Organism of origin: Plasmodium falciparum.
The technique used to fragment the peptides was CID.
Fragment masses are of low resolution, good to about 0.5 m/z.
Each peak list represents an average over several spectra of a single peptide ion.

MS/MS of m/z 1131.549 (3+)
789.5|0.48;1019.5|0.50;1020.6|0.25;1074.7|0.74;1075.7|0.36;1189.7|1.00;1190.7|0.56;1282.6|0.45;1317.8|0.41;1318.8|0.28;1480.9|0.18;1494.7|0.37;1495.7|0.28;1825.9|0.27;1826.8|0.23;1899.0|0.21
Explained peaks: 789.5: b(7), 1019.5: b(9), 1020.6: b(9) isotope, 1074.7: y(9), 1075.7: y(9) isotope, 1189.7: y(10), 1190.7: y(10) isotope, 1317.8: y(11), 1318.8: y(11) isotope, 1480.9: y(12), 1494.7: b(13), 1495.7: b(13) isotope, 1825.9: b(16), 1826.8: b(16) isotope, 1899.0: y(16)
Likeliest peptide: RAFDDAITEFDNVSEDSYKDSTLIMQLLR (prob. 0.90)
Modifications: none | Chemical formula: C147H230N38O52S | Calculated monoisotopic mass: 3391.6242 Da | Matched intensity: 93% | Bonds covered: 8 of 28 | From protein: 14-3-3 protein I (14-3-3I, C0H4V6) | Residues: 209-237 | Species: Plasmodium falciparum | Residues whose order the peaks leave open: R1-I7, T8-E9, F10-V13, S14-D16, S21-R29